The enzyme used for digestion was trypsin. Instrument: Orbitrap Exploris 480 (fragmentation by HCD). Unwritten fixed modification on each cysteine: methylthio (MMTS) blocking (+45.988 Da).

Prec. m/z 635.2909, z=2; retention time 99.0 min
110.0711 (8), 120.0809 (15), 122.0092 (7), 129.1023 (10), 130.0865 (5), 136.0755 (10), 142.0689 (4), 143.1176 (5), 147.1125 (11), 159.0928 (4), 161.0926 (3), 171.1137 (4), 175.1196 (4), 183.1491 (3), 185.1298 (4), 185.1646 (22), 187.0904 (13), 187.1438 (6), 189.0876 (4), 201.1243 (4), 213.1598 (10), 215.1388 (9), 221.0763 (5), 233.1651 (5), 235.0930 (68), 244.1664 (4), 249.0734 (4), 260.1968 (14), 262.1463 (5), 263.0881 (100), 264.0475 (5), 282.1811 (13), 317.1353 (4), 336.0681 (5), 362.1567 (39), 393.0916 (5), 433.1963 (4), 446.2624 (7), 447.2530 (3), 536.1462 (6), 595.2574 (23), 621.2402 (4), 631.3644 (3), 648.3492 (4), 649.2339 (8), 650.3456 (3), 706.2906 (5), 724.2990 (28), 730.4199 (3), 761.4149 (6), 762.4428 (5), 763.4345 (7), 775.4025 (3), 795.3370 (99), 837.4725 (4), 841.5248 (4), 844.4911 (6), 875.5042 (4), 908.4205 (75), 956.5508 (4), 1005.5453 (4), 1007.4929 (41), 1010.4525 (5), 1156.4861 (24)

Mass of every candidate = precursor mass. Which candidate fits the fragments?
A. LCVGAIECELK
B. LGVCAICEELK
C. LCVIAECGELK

It's C: LCVIAECGELK. Matched b and y ion counts: 7 for A, 4 for B and 11 for C.

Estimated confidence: 99%
Peak labels:
mz,ion
147.1125,y1+
260.1968,y2+
446.2624,y4+
595.2574,y5+
724.2990,y6+
795.3370,y7+
908.4205,y8+
1007.4929,y9+
1156.4861,y10+
263.0881,b2+
362.1567,b3+
129.1023,y1-H2O+
130.0865,y1-NH3+
706.2906,y6-H2O+
235.0930,a2+
185.1298,int(IA)
185.1646,int(VI-CO)
213.1598,int(VI)
221.0763,int(CV-CO)
249.0734,int(CV)
336.0681,int(ECG)
433.1963,int(CVIA)